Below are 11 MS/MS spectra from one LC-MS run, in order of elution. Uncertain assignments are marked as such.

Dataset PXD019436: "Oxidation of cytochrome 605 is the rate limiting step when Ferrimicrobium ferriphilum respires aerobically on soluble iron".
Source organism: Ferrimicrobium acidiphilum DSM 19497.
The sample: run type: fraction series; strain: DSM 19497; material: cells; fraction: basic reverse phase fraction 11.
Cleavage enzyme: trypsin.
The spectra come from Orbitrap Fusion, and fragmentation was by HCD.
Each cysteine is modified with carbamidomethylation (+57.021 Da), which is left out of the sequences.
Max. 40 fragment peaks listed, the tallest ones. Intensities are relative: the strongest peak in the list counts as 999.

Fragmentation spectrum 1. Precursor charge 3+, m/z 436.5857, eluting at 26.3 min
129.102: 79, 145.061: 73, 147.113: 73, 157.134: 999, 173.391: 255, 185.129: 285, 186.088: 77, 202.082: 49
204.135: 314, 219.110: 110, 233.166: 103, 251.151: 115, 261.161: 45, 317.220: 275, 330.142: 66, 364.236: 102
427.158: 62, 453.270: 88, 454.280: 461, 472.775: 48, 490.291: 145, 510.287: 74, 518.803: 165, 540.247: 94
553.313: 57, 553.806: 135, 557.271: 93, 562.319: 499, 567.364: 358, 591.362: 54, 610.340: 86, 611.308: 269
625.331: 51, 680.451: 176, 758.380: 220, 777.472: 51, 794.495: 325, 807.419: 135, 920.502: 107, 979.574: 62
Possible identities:
* ALSGGQNLIHLGK (prob. 99%)
Mass error: -0.4 ppm
From protein: Phage-like baseplate assembly protein (FEAC_27600, A0A0D8FQF9)
Species: Ferrimicrobium acidiphilum
Measured neutral mass: 1306.735 Da
Peaks accounted for:
129.102: 79 <y1-H2O>, 145.061: 73 <int. SG>, 147.113: 73 <y1>, 157.134: 999 <a2>, 173.391: 255 <?>, 185.129: 285 <b2>, 186.088: 77 <int. GQ>, 202.082: 49 <int. SGG>
204.135: 314 <y2>, 219.110: 110 <?>, 233.166: 103 <?>, 251.151: 115 <int. IH>, 261.161: 45 <?>, 317.220: 275 <y3>, 330.142: 66 <int. SGGQ>, 364.236: 102 <int. LIH>
427.158: 62 <?>, 453.270: 88 <y8-NH3++>, 454.280: 461 <y4>, 472.775: 48 <?>, 490.291: 145 <y9++>, 510.287: 74 <y10-NH3++>, 518.803: 165 <y10++>, 540.247: 94 <?>
553.313: 57 <y11-H2O++>, 553.806: 135 <y11-NH3++>, 557.271: 93 <?>, 562.319: 499 <y11++>, 567.364: 358 <y5>, 591.362: 54 <?>, 610.340: 86 <y12-NH3++>, 611.308: 269 <?>
625.331: 51 <?>, 680.451: 176 <y6>, 758.380: 220 <?>, 777.472: 51 <y7-NH3>, 794.495: 325 <y7>, 807.419: 135 <?>, 920.502: 107 <?>, 979.574: 62 <y9>

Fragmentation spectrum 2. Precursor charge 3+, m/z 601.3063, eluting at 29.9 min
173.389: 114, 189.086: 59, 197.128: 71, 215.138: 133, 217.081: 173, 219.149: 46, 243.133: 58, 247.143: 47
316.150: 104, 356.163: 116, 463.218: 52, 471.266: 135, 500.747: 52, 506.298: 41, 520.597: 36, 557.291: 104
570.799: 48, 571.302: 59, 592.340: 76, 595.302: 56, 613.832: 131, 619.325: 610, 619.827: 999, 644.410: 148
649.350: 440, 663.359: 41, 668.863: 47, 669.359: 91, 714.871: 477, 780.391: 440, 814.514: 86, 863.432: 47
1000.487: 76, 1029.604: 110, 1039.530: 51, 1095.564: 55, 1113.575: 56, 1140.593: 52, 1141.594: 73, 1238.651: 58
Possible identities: unidentified
Measured neutral mass: 1800.897 Da

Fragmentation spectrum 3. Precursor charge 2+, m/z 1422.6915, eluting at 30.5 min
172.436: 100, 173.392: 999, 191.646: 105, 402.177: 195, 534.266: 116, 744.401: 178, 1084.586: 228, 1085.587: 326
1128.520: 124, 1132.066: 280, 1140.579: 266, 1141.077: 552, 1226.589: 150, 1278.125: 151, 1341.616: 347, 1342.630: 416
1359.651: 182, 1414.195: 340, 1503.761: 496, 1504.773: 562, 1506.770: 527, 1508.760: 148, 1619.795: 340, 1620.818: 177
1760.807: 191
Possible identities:
* SWQYPAVGHTVN(deam)GYAGAPVGSPIYHSK (prob. 90%)
Mass error: +0.6 ppm
From protein: Uncharacterized protein (FEAC_15460, A0A0D8FV03)
Species: Ferrimicrobium acidiphilum
Measured neutral mass: 2843.368 Da
Peaks accounted for:
172.436: 100 <?>, 173.392: 999 <?>, 191.646: 105 <?>, 402.177: 195 <b3>, 534.266: 116 <y4>, 744.401: 178 <y6>, 1084.586: 228 <y10>, 1085.587: 326 <?>
1128.520: 124 <?>, 1132.066: 280 <y23-NH3++>, 1140.579: 266 <y23++>, 1141.077: 552 <y23++ isotope>, 1226.589: 150 <b11>, 1278.125: 151 <?>, 1341.616: 347 <b12>, 1342.630: 416 <b12 isotope>
1359.651: 182 <?>, 1414.195: 340 <p-NH3++>, 1503.761: 496 <y15>, 1504.773: 562 <y15 isotope>, 1506.770: 527 <?>, 1508.760: 148 <?>, 1619.795: 340 <?>, 1620.818: 177 <?>
1760.807: 191 <b17>

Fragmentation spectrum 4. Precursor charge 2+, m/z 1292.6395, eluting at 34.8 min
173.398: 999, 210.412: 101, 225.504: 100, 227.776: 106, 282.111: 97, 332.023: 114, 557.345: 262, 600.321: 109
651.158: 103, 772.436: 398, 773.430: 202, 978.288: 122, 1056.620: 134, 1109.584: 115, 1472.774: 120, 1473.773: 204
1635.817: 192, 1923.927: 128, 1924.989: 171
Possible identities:
* LTNLGYSEAYCQQALVSQ(deam)PTLAR (prob. 55%)
Measured neutral mass: 2583.264 Da
Peaks accounted for:
173.398: 999 <?>, 210.412: 101 <?>, 225.504: 100 <?>, 227.776: 106 <?>, 282.111: 97 <?>, 332.023: 114 <?>, 557.345: 262 <y5>, 600.321: 109 <?>
651.158: 103 <?>, 772.436: 398 <?>, 773.430: 202 <y7>, 978.288: 122 <?>, 1056.620: 134 <y10>, 1109.584: 115 <?>, 1472.774: 120 <y13>, 1473.773: 204 <y13 isotope>
1635.817: 192 <y14>, 1923.927: 128 <?>, 1924.989: 171 <?>

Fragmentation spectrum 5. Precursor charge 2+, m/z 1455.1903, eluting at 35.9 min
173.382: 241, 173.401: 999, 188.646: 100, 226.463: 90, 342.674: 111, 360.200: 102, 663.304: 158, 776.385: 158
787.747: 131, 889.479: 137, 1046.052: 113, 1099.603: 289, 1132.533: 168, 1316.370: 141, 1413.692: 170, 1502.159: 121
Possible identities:
* FSPTTTLSNCAMN(deam)GAQQPILLSTDQGR (prob. 40%)
* FSPTTTLSN(deam)CAMNGAQQPILLSTDQGR (prob. 10%)
Measured neutral mass: 2908.366 Da
Peaks accounted for, taking the likeliest candidate:
173.382: 241 <?>, 173.401: 999 <?>, 188.646: 100 <?>, 226.463: 90 <?>, 342.674: 111 <?>, 360.200: 102 <y3>, 663.304: 158 <y6>, 776.385: 158 <y7>
787.747: 131 <?>, 889.479: 137 <y8>, 1046.052: 113 <?>, 1099.603: 289 <y10>, 1132.533: 168 <?>, 1316.370: 141 <?>, 1413.692: 170 <?>, 1502.159: 121 <?>

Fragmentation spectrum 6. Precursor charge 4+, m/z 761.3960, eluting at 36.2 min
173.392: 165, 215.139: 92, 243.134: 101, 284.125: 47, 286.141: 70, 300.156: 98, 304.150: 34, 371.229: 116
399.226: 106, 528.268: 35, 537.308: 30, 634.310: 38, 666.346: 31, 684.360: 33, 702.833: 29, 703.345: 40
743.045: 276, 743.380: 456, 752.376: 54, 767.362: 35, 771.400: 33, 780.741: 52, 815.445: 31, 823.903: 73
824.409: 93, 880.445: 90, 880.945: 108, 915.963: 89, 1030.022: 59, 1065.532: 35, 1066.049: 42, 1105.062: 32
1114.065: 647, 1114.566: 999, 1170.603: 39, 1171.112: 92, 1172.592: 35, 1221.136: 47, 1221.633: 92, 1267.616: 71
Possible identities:
* LEGVTTTIPADLAILEHPDFHAVEHSTK via the M+1 peak (prob. 99%)
From protein: biotin carboxylase (accA1, A0A0D8FYI1)
Species: Ferrimicrobium acidiphilum
Measured neutral mass: 3041.555 Da (M+1 peak)
Peaks accounted for:
173.392: 165 <?>, 215.139: 92 <a2>, 243.134: 101 <b2>, 284.125: 47 <int. PAD>, 286.141: 70 <int. EGV>, 300.156: 98 <b3>, 304.150: 34 <int. TTT>, 371.229: 116 <a4>
399.226: 106 <b4>, 528.268: 35 <y9++>, 537.308: 30 <?>, 634.310: 38 <y11++>, 666.346: 31 <?>, 684.360: 33 <b7-H2O>, 702.833: 29 <y12++>, 703.345: 40 <?>
743.045: 276 <y20+++>, 743.380: 456 <y20+++ isotope>, 752.376: 54 <?>, 767.362: 35 <y13++>, 771.400: 33 <y7>, 780.741: 52 <y21+++>, 815.445: 31 <b8>, 823.903: 73 <y14++>
824.409: 93 <y14++ isotope>, 880.445: 90 <y15++>, 880.945: 108 <y15++ isotope>, 915.963: 89 <y16++>, 1030.022: 59 <y18++>, 1065.532: 35 <y19++>, 1066.049: 42 <?>, 1105.062: 32 <y20-H2O++>
1114.065: 647 <y20++>, 1114.566: 999 <y20++ isotope>, 1170.603: 39 <y21++>, 1171.112: 92 <y21++ isotope>, 1172.592: 35 <?>, 1221.136: 47 <b23++>, 1221.633: 92 <b23++ isotope>, 1267.616: 71 <y11>

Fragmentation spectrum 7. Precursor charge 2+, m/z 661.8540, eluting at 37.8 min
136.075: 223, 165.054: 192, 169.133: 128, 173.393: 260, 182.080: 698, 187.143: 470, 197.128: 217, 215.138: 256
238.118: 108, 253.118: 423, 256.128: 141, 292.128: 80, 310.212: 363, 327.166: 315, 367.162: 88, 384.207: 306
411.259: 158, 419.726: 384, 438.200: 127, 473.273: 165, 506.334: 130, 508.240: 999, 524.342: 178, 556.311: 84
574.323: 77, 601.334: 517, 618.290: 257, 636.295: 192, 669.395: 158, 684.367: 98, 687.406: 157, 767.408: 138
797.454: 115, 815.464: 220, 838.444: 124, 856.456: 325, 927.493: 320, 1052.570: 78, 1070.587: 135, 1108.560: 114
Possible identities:
* TLPVIYQPSAAY (prob. 99%)
Mass error: +1.2 ppm
From protein: Bacterial extracellular solute-binding protein (FEAC_09250, A0A0D8FVB3)
Species: Ferrimicrobium acidiphilum
Measured neutral mass: 1321.693 Da
Peaks accounted for:
136.075: 223 <Imm-Y>, 165.054: 192 <?>, 169.133: 128 <?>, 173.393: 260 <?>, 182.080: 698 <y1>, 187.143: 470 <a2>, 197.128: 217 <b2-H2O>, 215.138: 256 <b2>
238.118: 108 <int. PSA-H2O>, 253.118: 423 <y2>, 256.128: 141 <int. PSA>, 292.128: 80 <int. YQ>, 310.212: 363 <int. LPV>, 327.166: 315 <int. PSAA>, 367.162: 88 <?>, 384.207: 306 <?>
411.259: 158 <b4>, 419.726: 384 <?>, 438.200: 127 <?>, 473.273: 165 <int. PVIY>, 506.334: 130 <b5-H2O>, 508.240: 999 <y5>, 524.342: 178 <b5>, 556.311: 84 <?>
574.323: 77 <?>, 601.334: 517 <int. PVIYQ>, 618.290: 257 <y6-H2O>, 636.295: 192 <y6>, 669.395: 158 <b6-H2O>, 684.367: 98 <?>, 687.406: 157 <b6>, 767.408: 138 <?>
797.454: 115 <b7-H2O>, 815.464: 220 <b7>, 838.444: 124 <?>, 856.456: 325 <?>, 927.493: 320 <?>, 1052.570: 78 <b10-H2O>, 1070.587: 135 <b10>, 1108.560: 114 <y10>

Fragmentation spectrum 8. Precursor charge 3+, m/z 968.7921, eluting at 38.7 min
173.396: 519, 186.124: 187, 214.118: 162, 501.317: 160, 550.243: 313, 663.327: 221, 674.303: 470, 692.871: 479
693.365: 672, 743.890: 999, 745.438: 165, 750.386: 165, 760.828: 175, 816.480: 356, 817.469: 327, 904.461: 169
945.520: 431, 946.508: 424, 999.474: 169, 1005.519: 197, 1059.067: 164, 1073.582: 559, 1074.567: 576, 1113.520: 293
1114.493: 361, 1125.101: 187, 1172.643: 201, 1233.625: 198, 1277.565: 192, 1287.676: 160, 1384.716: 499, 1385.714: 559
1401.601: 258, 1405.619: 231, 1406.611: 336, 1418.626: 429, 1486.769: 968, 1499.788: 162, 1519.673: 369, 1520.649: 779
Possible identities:
* FFNHQPDLN(deam)YENPDVQEAMLQVVR (prob. 85%)
* FFNHQPDLNYEN(deam)PDVQEAMLQVVR (prob. 10%)
Mass error: -0.1 ppm
From protein: maltose alpha-D-glucosyltransferase (treS, A0A0D8FYM6)
Species: Ferrimicrobium acidiphilum
Measured neutral mass: 2903.354 Da
Peaks accounted for, taking the likeliest candidate:
173.396: 519 <?>, 186.124: 187 <?>, 214.118: 162 <?>, 501.317: 160 <y4>, 550.243: 313 <?>, 663.327: 221 <?>, 674.303: 470 <b5>, 692.871: 479 <y12++>
693.365: 672 <?>, 743.890: 999 <?>, 745.438: 165 <y6>, 750.386: 165 <?>, 760.828: 175 <b12++>, 816.480: 356 <y7>, 817.469: 327 <?>, 904.461: 169 <?>
945.520: 431 <y8>, 946.508: 424 <?>, 999.474: 169 <b8>, 1005.519: 197 <?>, 1059.067: 164 <?>, 1073.582: 559 <y9>, 1074.567: 576 <?>, 1113.520: 293 <?>
1114.493: 361 <b9>, 1125.101: 187 <?>, 1172.643: 201 <y10>, 1233.625: 198 <?>, 1277.565: 192 <b10>, 1287.676: 160 <y11>, 1384.716: 499 <y12>, 1385.714: 559 <y12 isotope>
1401.601: 258 <?>, 1405.619: 231 <?>, 1406.611: 336 <b11>, 1418.626: 429 <?>, 1486.769: 968 <?>, 1499.788: 162 <?>, 1519.673: 369 <?>, 1520.649: 779 <b12>

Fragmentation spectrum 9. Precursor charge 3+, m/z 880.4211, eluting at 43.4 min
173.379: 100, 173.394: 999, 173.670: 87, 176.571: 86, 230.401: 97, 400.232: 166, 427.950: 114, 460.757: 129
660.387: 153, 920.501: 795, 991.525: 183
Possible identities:
* AGEADIVVAGGMESMTQ(deam)APYFLPGAR (prob. 60%)
Measured neutral mass: 2638.241 Da
Peaks accounted for:
173.379: 100 <?>, 173.394: 999 <?>, 173.670: 87 <?>, 176.571: 86 <?>, 230.401: 97 <?>, 400.232: 166 <y4>, 427.950: 114 <?>, 460.757: 129 <y8++>
660.387: 153 <y6>, 920.501: 795 <y8>, 991.525: 183 <y9>

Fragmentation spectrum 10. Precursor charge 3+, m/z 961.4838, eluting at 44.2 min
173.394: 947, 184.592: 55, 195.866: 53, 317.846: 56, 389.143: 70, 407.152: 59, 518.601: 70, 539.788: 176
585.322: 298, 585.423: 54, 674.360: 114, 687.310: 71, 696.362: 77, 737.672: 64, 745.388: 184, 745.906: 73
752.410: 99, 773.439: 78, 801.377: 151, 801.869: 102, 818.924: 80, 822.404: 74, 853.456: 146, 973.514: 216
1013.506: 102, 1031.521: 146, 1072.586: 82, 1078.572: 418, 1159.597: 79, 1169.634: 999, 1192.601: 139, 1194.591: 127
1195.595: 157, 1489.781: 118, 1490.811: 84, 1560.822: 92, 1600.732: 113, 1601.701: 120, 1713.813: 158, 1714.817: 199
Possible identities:
* EVAPLHDPTAYQYDIPVAEVAELWR (prob. 90%)
Mass error: +0.3 ppm
From protein: 6-phosphogluconate dehydrogenase, NADP(+)-dependent, decarboxylating (gndA, A0A0D8FRN7)
Species: Ferrimicrobium acidiphilum
Measured neutral mass: 2881.430 Da
Peaks accounted for:
173.394: 947 <?>, 184.592: 55 <?>, 195.866: 53 <?>, 317.846: 56 <?>, 389.143: 70 <?>, 407.152: 59 <?>, 518.601: 70 <?>, 539.788: 176 <?>
585.322: 298 <y10++>, 585.423: 54 <?>, 674.360: 114 <y5>, 687.310: 71 <?>, 696.362: 77 <?>, 737.672: 64 <?>, 745.388: 184 <?>, 745.906: 73 <?>
752.410: 99 <?>, 773.439: 78 <y6>, 801.377: 151 <?>, 801.869: 102 <?>, 818.924: 80 <?>, 822.404: 74 <?>, 853.456: 146 <?>, 973.514: 216 <y8>
1013.506: 102 <b10-H2O>, 1031.521: 146 <b10>, 1072.586: 82 <y9>, 1078.572: 418 <?>, 1159.597: 79 <?>, 1169.634: 999 <y10>, 1192.601: 139 <?>, 1194.591: 127 <b11>
1195.595: 157 <b11 isotope>, 1489.781: 118 <?>, 1490.811: 84 <?>, 1560.822: 92 <y13>, 1600.732: 113 <b14>, 1601.701: 120 <?>, 1713.813: 158 <b15>, 1714.817: 199 <b15 isotope>

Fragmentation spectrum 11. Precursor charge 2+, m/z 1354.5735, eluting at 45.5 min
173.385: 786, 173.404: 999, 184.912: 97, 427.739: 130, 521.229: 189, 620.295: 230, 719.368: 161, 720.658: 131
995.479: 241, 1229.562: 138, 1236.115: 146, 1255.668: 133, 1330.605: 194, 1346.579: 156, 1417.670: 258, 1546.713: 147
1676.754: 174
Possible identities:
* MN(deam)QQTQDWEESTSFFEVVCWR (prob. 55%)
* MNQQTQ(deam)DWEESTSFFEVVCWR (prob. 15%)
* MNQQ(deam)TQDWEESTSFFEVVCWR (prob. 10%)
* MNQ(deam)QTQDWEESTSFFEVVCWR (prob. 10%)
From protein: Single-stranded DNA-binding protein (ssb, A0A0D8FW67)
Species: Ferrimicrobium acidiphilum
Measured neutral mass: 2707.132 Da
Peaks accounted for, taking the likeliest candidate:
173.385: 786 <?>, 173.404: 999 <?>, 184.912: 97 <?>, 427.739: 130 <?>, 521.229: 189 <y3>, 620.295: 230 <y4>, 719.368: 161 <y5>, 720.658: 131 <?>
995.479: 241 <y7>, 1229.562: 138 <y9>, 1236.115: 146 <?>, 1255.668: 133 <?>, 1330.605: 194 <y10>, 1346.579: 156 <?>, 1417.670: 258 <y11>, 1546.713: 147 <y12>
1676.754: 174 <?>